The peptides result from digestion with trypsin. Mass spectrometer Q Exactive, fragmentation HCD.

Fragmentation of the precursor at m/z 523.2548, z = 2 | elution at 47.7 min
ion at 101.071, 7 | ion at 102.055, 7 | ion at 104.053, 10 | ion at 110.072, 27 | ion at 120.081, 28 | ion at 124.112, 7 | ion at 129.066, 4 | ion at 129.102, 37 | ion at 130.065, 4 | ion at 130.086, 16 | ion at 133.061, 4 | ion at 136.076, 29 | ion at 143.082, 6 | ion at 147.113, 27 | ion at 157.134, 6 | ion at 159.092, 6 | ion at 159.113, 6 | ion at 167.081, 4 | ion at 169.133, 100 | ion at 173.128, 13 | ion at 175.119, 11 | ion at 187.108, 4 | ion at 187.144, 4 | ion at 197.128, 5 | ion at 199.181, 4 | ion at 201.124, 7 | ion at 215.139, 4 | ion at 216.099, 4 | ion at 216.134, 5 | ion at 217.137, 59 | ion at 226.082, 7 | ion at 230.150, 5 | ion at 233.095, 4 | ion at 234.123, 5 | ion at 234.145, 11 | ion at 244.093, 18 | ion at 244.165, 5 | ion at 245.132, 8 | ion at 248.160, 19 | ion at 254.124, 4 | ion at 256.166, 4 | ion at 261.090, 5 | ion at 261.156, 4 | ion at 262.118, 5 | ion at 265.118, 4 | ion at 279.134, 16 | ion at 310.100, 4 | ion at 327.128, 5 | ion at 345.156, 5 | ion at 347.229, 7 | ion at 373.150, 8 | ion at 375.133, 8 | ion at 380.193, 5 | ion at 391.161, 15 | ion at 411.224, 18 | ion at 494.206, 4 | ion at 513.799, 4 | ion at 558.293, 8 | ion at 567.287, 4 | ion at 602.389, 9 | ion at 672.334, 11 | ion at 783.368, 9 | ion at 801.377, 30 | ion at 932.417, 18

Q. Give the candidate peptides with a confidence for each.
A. LMENFYTK
Confidence: very high, 99%
Alternatives: none found

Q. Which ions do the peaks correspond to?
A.
217.137	a2+
129.102	y1-H2O+
801.377	y6+
136.076	Y immonium
120.081	F immonium
147.113	y1+
248.160	y2+
411.224	y3+
932.417	y7+
130.086	y1-NH3+
391.161	internal-ENF
672.334	y5+
104.053	M immonium
783.368	y6-H2O+
558.293	y4+
245.132	b2+
373.150	internal-ENF-H2O
375.133	internal-MEN
102.055	E immonium
230.150	y2-H2O+

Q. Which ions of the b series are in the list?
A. b2.